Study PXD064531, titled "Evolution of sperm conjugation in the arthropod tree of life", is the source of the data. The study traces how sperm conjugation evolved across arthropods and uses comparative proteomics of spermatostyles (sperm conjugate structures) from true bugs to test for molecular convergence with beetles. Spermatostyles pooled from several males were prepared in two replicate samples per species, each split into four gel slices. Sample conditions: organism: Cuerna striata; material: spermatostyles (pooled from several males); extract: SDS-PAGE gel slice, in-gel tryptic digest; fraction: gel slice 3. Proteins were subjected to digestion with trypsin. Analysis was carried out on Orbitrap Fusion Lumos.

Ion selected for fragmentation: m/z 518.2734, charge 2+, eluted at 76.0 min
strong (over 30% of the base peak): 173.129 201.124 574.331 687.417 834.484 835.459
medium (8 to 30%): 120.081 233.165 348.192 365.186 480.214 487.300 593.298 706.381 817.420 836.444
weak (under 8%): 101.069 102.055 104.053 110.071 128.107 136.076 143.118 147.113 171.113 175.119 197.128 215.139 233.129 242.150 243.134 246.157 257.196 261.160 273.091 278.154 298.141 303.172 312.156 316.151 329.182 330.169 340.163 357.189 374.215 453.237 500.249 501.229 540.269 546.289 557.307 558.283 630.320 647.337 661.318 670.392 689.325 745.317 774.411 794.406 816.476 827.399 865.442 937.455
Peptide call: SLEILDSMK (99%)
PTMs: none; Molecular formula: C44H78N10O16S; Theoretical neutral mass: 1034.5318 Da; Precursor mass error: +0.4 ppm; Explained intensity: 38%; Order not fixed by the main ion series: S1-L2
Fragment assignments: 147.113 = y1; 278.154 = y2; 365.186 = y3; 480.214 = y4; 593.298 = y5; 706.381 = y6; 201.124 = b2; 330.169 = b3; 817.420 = y7-H2O; 312.156 = b3-H2O; 173.129 = a2; 298.141 = internal-LDS-H2O; 316.151 = internal-LDS; 102.055 = E immonium; 104.053 = M immonium